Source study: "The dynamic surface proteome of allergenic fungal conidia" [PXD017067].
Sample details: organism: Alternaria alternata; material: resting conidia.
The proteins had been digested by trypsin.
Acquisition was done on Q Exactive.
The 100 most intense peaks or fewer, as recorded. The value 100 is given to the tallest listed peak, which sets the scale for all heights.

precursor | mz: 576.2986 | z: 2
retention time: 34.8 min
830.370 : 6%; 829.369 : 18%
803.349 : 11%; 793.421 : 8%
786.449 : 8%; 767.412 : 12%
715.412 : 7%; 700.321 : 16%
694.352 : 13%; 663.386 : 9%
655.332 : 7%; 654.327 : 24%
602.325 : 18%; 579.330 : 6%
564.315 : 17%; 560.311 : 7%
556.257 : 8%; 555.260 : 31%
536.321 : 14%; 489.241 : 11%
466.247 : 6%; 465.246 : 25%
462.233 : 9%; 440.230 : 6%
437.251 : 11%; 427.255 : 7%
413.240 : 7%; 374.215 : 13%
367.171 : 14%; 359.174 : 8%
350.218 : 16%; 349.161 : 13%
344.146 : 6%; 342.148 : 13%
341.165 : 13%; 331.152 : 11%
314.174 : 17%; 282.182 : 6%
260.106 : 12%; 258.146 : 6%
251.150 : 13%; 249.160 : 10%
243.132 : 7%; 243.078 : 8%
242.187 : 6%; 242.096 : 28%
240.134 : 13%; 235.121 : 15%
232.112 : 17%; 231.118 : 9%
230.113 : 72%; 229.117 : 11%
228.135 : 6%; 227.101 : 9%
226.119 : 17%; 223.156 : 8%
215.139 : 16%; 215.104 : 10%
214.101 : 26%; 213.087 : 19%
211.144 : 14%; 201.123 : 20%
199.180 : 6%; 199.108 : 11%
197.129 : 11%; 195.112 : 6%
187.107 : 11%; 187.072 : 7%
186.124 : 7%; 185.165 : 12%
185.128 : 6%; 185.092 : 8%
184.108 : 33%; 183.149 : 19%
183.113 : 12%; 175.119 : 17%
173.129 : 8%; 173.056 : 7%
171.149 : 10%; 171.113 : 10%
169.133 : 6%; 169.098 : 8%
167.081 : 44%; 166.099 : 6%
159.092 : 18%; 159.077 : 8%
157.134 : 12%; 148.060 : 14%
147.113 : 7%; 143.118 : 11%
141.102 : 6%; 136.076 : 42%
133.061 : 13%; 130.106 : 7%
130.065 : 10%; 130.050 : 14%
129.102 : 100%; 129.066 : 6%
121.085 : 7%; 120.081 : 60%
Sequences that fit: {"QMVVDVLHPN": "99%"}
Modified residues: none
Calculated monoisotopic mass: 1150.5805 Da
Precursor mass error: +1.9 ppm
Explained intensity: 29%
Bonds covered: 7 of 9
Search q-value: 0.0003
Precursor neutral mass: 1150.583 Da
Order taken from the database: Q1-M2, V6-L7
Peak annotations: [(133.061, "y_1"), (213.087, "y_2-17"), (230.113, "y_2"), (231.118, "y_2 13C"), (232.112, "a_2"), (242.096, "b_2-18"), (243.078, "b_2-17"), (260.106, "b_2"), (341.165, "b_3-18"), (342.148, "b_3-17"), (349.161, "y_3-18"), (350.218, "int. VLH"), (359.174, "b_3"), (367.171, "y_3"), (413.240, "int. VVDV"), (427.255, "int. VDVL"), (440.230, "b_4-18"), (465.246, "int. DVLH"), (466.247, "int. DVLH 13C"), (555.260, "b_5-18"), (579.330, "y_5"), (654.327, "b_6-18"), (655.332, "b_6-18 13C"), (694.352, "y_6"), (767.412, "b_7-18"), (793.421, "y_7")]